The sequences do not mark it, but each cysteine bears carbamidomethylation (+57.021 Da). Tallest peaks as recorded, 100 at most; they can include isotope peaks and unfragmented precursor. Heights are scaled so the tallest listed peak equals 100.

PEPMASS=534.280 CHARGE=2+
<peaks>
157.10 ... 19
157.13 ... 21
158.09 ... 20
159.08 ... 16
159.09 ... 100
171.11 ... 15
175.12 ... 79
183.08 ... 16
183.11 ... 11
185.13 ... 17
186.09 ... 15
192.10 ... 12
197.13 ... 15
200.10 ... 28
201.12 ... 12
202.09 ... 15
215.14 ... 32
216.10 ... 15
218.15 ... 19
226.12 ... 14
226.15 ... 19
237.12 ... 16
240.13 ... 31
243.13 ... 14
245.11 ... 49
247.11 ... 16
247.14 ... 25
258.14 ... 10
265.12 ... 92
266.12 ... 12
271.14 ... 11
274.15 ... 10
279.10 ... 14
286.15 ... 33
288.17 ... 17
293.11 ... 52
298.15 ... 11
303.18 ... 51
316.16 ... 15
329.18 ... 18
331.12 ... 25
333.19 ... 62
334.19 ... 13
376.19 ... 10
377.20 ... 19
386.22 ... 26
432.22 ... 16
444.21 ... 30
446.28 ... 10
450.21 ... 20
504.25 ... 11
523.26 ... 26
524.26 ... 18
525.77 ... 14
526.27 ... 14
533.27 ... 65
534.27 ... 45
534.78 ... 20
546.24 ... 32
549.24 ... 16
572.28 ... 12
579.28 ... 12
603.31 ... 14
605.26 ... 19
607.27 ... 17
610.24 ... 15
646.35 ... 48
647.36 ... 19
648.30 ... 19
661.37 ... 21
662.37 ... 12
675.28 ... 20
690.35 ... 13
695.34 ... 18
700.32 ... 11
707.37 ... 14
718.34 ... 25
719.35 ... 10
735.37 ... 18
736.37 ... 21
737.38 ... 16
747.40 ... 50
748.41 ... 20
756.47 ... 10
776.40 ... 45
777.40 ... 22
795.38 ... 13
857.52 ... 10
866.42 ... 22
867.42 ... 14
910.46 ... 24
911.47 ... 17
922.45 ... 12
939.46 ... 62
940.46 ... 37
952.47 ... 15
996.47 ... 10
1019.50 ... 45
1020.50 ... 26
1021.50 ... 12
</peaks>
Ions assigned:
ion	m/z
y2	333.19
y3	446.28
y5	661.37
y6	776.40
y7	939.46
b6	735.37
y2-17	316.16
b2-18	274.15
b5-17	605.26
b6-17	718.34
a6	707.37
precursor-17(2+)	525.77
int(TNL)	329.18
int(DTN)	331.12
int(DTNL)	444.21
Imm-W	159.09
y2 13C	334.19
precursor-17(2+) 13C	526.27
y5 13C	662.37
b6-17 13C	719.35
y6 13C	777.40
y7 13C	940.46
ID: KYDTNLWK 0.99
Modified residues: none; Formula: C50H74N12O14; Explained intensity: 26%; Backbone bonds with an ion: 5 of 7; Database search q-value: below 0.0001; Measured neutral mass: 1066.545 Da; Order taken from the database: T4-N5, W7-K8

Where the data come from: The study covers Alteromonas macleodii and Ruegeria pomeroyi DSS-3. The sample: strain: DSS-3; material: cells; medium: glucose + acetate. Digestion protease: trypsin. MS/MS acquired on Orbitrap Fusion.